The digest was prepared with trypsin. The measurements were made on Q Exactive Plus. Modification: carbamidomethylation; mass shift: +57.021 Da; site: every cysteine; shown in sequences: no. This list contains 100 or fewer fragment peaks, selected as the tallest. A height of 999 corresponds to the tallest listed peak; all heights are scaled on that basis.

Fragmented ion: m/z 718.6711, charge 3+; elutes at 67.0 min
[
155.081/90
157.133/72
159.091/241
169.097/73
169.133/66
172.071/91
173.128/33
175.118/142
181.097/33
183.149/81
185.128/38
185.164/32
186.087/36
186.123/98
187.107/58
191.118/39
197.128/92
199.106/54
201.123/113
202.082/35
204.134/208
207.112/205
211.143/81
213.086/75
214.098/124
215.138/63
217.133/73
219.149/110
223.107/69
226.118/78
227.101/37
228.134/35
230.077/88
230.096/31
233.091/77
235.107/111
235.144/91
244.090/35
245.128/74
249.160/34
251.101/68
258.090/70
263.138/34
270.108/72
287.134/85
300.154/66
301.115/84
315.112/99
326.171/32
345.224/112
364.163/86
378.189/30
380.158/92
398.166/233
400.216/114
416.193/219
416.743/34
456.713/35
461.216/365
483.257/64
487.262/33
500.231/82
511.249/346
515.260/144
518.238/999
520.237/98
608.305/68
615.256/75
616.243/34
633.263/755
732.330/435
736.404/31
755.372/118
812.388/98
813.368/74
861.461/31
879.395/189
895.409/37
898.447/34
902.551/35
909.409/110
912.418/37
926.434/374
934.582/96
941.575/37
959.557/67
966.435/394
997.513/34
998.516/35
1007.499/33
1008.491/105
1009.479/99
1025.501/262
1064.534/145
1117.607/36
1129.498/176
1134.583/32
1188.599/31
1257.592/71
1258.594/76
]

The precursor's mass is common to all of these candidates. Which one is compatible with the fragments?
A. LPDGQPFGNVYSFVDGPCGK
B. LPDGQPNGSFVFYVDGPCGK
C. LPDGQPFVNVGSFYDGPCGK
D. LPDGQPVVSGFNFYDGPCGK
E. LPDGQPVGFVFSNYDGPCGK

A
The b and y ion matches total 17 for A, 11 for B, 10 for C, 9 for D and 9 for E.

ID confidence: 99%
Annotated peaks:
mz,ion
204.134,y2
364.163,y3
461.216,y4
518.238,y5
633.263,y6
732.330,y7
879.395,y8
966.435,y9
1129.498,y10
211.143,b2
326.171,b3
511.249,b5
608.305,b6
755.372,b7
812.388,b8
926.434,b9
1025.501,b10
186.123,y2-H2O
187.107,y2-NH3
615.256,y6-H2O
616.243,y6-NH3
813.368,y15-H2O 2+
909.409,b9-NH3
1007.499,b10-H2O
1257.592,b12-H2O
183.149,a2
483.257,a5
997.513,a10
155.081,internal-GP
172.071,internal-GN
186.087,internal-GQ
207.112,internal-SF-CO
213.086,internal-PD
217.133,internal-PF-CO
223.107,internal-YS-CO
226.118,internal-QP
230.096,internal-PC-CO
233.091,internal-YS-H2O
235.107,internal-SF
235.144,internal-VY-CO
245.128,internal-PF
251.101,internal-YS
258.090,internal-PC
263.138,internal-VY
270.108,internal-PDG
301.115,internal-DGQ
315.112,internal-GPC
398.166,internal-PDGQ
416.193,internal-PFGN
515.260,internal-PFGNV
998.516,a10 M+1
1258.594,b12-H2O M+1